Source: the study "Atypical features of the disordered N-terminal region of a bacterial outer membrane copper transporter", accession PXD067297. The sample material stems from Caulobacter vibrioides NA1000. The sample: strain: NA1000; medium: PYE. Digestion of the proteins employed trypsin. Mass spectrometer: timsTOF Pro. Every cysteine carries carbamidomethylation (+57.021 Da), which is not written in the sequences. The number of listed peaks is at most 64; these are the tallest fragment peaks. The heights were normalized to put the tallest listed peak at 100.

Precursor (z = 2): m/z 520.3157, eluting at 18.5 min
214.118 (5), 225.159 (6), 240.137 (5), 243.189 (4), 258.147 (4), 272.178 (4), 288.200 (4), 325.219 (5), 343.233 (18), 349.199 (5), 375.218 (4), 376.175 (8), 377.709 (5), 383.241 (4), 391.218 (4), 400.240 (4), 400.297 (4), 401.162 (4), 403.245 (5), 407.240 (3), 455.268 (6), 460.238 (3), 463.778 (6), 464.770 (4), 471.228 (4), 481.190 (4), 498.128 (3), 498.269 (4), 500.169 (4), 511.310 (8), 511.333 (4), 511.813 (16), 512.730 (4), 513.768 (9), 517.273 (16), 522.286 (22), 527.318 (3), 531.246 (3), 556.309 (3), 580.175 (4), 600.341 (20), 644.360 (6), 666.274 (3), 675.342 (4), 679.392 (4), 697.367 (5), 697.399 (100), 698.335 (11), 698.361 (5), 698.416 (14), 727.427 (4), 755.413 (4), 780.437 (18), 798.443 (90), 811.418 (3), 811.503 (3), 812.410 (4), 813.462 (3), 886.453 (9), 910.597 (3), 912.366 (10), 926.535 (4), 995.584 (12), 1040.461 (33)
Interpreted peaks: 600.341 = y6; 697.399 = y7 +P; 349.199 = y7²⁺; 798.443 = y8 +T; 926.535 = y9 +K; 463.778 = y9²⁺; 343.233 = b3 +IKT; 679.392 = y7-H2O; 780.437 = y8-H2O; 391.218 = y8-NH3²⁺; 455.268 = y9-NH3²⁺; 225.159 = b2-NH3; 325.219 = b3-H2O; 375.218 = b8-NH3²⁺; 511.310 = prec-H2O²⁺; 511.813 = prec-NH3²⁺
Top candidate: IKTPTGAPVR
Confidence: 70%
Other possibilities: other, probability 30%